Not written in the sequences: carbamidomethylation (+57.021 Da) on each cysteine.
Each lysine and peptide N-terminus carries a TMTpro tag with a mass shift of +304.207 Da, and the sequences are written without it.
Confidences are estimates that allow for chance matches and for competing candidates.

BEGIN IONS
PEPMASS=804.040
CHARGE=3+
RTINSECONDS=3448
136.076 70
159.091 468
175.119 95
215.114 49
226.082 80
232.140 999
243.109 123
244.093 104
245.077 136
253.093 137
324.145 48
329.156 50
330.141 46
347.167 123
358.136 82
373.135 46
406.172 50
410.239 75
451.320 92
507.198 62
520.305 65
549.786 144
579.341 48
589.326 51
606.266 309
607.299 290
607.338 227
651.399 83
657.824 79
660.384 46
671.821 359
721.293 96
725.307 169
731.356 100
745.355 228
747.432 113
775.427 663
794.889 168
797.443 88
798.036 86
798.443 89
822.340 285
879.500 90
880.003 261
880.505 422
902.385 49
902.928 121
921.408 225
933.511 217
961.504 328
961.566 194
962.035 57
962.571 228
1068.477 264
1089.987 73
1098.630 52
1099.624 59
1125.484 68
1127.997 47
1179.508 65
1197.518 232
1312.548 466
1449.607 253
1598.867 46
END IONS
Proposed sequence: TNSPAWHDEFVTDVCN[+0.9840]GR (0.99)
Modified residues: deamidation on N16; Molecular formula: C97[13C]7H153N27[15N]2O35S; Monoisotopic mass: 2409.0980 Da; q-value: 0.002; Source protein: Protein kinase C epsilon type (Prkce, P16054); Residues: 60-77; Neutral mass: 2409.098 Da; Order not shown by the fragments: T1-N2, P4-A5
Labelled peaks: 175.12 y1+ +R, 232.14 y2+ +G, 347.17 y3+ +N[+0.9840], 507.20 y4+ +C, 606.27 y5+ +V, 721.29 y6+ +D, 822.34 y7+ +T, 921.41 y8+ +V, 1068.48 y9+ +F, 1197.52 y10+ +E, 1312.55 y11+ +D, 1449.61 y12+ +H, 725.31 y12++, 902.39 y15++ +PAW, 520.31 b2+ +TN, 607.34 b3+ +S, 775.43 b5+ +PA, 961.50 b6+ +W, 549.79 b7++ +H, 607.30 b8++ +D, 671.82 b9++ +E, 745.36 b10++ +F, 794.89 b11++ +V, 902.93 b13++ +TD, 1089.99 b16++ +VCN[+0.9840], 215.11 y2-NH3+, 329.16 y3-H2O+, 330.14 y3-NH3+, 1179.51 y10-H2O+, 589.33 b3-H2O+, 579.34 a3+, 747.43 a5+, 933.51 a6+, 798.04 precursor-H2O+++, 245.08 int DE, 253.09 int HD, 324.15 int WH, 159.09 W immonium

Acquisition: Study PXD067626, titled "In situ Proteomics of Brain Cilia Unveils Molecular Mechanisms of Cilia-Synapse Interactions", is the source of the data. The sample is from Mus musculus. Experimental condition: extract: streptavidin-enriched biotinylated proteins; fraction: fraction 3. Digested with trypsin. Frag. method: HCD.